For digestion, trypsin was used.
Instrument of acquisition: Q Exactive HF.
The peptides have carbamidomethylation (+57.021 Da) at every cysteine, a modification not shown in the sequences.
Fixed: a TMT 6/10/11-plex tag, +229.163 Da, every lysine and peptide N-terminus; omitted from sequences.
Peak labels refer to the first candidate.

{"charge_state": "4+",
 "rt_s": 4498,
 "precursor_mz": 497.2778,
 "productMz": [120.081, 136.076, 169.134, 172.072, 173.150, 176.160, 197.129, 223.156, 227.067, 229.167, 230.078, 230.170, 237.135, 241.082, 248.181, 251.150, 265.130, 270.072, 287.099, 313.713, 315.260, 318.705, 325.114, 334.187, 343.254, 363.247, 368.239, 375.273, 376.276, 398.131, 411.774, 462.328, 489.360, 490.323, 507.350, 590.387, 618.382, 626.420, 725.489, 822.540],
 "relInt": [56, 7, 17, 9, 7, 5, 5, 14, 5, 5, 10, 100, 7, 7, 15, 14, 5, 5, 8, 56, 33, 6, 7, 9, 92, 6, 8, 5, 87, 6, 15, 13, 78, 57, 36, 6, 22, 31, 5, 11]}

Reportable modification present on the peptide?
No reportable modification.

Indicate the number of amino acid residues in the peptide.
It contains 13 residues.

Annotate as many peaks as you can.
- 376.276: y1
- 489.360: y2
- 626.420: y3
- 313.713: y3^2
- 725.489: y4
- 363.247: y4^2
- 822.540: y5
- 411.774: y5^2
- 343.254: b1
- 490.323: b2
- 618.382: b3
- 315.260: a1
- 462.328: a2
- 590.387: a3
- 169.134: PV-CO internal
- 172.072: NG internal
- 197.129: PV internal
- 223.156: HL-CO internal
- 230.078: DN internal
- 237.135: VH internal
- 251.150: HL internal
- 287.099: DNG internal
- 334.187: PVH internal
- 120.081: imm. F
- 230.170: tag ion

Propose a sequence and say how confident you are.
{"LFQEDNGMPVHLK": "confident"}

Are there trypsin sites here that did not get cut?
None.

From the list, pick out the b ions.
b1, b2 and b3.

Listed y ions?
y1, y2, y3, y4 and y5.